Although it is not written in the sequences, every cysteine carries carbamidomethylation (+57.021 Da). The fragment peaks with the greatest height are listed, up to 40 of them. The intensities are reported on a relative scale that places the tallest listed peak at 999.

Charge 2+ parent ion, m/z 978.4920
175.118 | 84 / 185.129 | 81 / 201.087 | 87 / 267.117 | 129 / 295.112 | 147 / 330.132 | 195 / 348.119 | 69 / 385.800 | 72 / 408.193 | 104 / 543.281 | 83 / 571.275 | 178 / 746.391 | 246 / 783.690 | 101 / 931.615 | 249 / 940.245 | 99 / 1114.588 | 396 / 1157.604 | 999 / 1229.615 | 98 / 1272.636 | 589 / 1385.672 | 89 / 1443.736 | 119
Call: LAEEAGIDPNSIAGTGK[Carbamyl]GGR (0.35)
Measured neutral mass: 1954.969 Da
Ions assigned:
  175.118 y1+
  746.391 y8+
  1157.604 y12+
  1272.636 y13+
  185.129 b2+
  571.275 b6+
  543.281 a6+
  201.087 internal AE
  330.132 internal AEE

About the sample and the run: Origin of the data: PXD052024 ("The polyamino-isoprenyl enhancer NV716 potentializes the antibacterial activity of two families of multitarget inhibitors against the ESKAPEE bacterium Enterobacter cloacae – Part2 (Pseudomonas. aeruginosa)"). Sample organism: Pseudomonas aeruginosa BWHPSA046. Lysate (1 mg/mL) incubated with CyC32yne 200 µM or DMSO overnight; click reaction with desthiobiotin-PEG3-azide; acetone precipitation; streptavidin enrichment; in-gel trypsin digestion; nanoLC-MS/MS on Q Exactive Plus (HCD). Recorded for this sample: strain: PAO1; material: total cell lysate; extract: streptavidin enrichment of desthiobiotin-clicked proteins. Peptides were produced with trypsin as the protease. Tandem mass spectra were obtained on Q Exactive Plus. Fragment m/z values are singly charged equivalents where a charge could be assigned, and as recorded otherwise.